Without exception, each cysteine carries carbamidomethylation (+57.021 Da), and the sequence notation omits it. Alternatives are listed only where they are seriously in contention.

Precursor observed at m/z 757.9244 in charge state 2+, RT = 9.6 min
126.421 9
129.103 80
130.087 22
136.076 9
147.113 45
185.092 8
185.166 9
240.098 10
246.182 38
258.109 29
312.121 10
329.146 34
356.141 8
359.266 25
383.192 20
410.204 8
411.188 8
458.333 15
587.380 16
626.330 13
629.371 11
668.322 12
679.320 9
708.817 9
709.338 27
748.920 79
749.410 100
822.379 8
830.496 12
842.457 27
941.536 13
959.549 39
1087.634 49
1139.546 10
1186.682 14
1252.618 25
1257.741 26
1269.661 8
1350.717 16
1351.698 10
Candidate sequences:
#1 QEAVKEKDEVLVK (0.99)
Formula: C66H115N17O23
Bonds covered: 10 of 12
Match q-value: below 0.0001
Protein match: Mediator of RNA polymerase II transcription subunit 21 (SMACR_01727, A0A8S9A278)
Residues: 114-126
Taxon: Sordaria macrospora
Measured neutral mass: 1513.834 Da
Residues whose order the peaks leave open: Q1-E2, K7-D8
Marked peaks:
129.103	y1-18
130.087	y1-17
147.113	y1
240.098	b2-18
246.182	y2
258.109	b2
312.121	b3-17
329.146	b3
359.266	y3
410.204	b4-18
411.188	b4-17
458.333	y4
587.380	y5
626.330	b11-18^2
629.371	y11^2
668.322	b6-17
748.920	p-18^2
749.410	p-17^2
830.496	y7
941.536	y8-18
959.549	y8
1087.634	y9
1139.546	b10-17
1257.741	y11
1269.661	b11
1350.717	b12-18
1351.698	b12-17

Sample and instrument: Material from Sordaria macrospora was analysed. Sample conditions: strain: R19027 (wild type); genotype: wild type; genome: PRJNA391581; material: mycelium; time: 7 days; medium: BMM liquid medium; method: trypsin digestion, pH 8. The protease here was trypsin.